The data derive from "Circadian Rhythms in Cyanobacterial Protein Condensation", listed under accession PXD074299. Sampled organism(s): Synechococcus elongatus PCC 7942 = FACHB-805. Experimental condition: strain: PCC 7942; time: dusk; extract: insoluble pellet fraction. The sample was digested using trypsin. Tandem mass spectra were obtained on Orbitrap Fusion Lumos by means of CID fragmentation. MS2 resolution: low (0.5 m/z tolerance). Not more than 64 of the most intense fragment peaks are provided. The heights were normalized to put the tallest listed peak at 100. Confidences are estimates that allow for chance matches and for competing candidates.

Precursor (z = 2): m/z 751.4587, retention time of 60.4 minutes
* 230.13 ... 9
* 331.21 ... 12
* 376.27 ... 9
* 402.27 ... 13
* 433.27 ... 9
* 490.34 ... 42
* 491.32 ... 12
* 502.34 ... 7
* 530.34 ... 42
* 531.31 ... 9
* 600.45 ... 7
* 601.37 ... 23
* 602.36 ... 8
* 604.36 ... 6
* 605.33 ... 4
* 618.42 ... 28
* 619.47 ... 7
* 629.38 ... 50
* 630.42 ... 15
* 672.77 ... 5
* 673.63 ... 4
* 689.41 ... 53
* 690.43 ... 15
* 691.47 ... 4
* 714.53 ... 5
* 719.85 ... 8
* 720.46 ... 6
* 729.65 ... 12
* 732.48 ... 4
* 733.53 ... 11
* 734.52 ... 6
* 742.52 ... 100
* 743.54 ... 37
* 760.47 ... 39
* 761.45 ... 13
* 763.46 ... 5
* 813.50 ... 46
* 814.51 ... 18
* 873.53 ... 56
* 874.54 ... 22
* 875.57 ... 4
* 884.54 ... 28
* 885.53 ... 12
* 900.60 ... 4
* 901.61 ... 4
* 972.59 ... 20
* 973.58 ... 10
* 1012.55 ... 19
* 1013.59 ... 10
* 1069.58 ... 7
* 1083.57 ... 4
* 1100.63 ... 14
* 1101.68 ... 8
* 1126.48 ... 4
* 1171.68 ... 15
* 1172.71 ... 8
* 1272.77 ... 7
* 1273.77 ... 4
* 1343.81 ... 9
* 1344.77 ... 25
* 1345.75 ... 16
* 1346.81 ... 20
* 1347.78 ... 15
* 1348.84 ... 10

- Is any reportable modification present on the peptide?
  Yes, it is modified: a TMT 6/10/11-plex tag on the N-terminus and a TMT 6/10/11-plex tag on K11.

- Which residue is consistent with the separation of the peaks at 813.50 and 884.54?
  For a gap of 71.04, the match is alanine (A), with residue mass 71.04.

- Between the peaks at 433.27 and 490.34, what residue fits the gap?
  Delta = 57.07; match: glycine (G) (residue mass 57.02).

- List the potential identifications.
  1. (tmt)-TAQVLAAQGGK(tmt)	0.99

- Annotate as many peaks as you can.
  873.53  y7
689.41  y5
629.38  b4
813.50  b6
490.34  y3
530.34  b3
760.47  y6
884.54  b7
618.42  y4
601.37  a4 or y4-NH3
874.54  y7 M+1
972.59  y8
1012.55  b8
814.51  b6 M+1
690.43  y5 M+1
630.42  b4 M+1
1171.68  y10
1100.63  y9
402.27  b2
761.45  y6 M+1
885.53  b7 M+1
491.32  y3 M+1
331.21  b1
1013.59  b8 M+1
973.58  y8 M+1
531.31  b3 M+1
433.27  y2
376.27  y1
1172.71  y10 M+1
1101.68  y9 M+1
600.45  y4-H2O
619.47  y4 M+1
1069.58  b9
502.34  a3
714.53  a5
1083.57  y9-NH3

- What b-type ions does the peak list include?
  b1, b2, b3, b4, b6, b7, b8 and b9.

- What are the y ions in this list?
  y1, y2, y3, y4, y5, y6, y7, y8, y9 and y10.

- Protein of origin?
  Uroporphyrinogen-III synthase (hemD, P42452), residues 100 to 110.

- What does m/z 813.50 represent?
  The peak at m/z 813.50 belongs to b6, i.e. the first 6 residues (TAQVLA), charge 1+.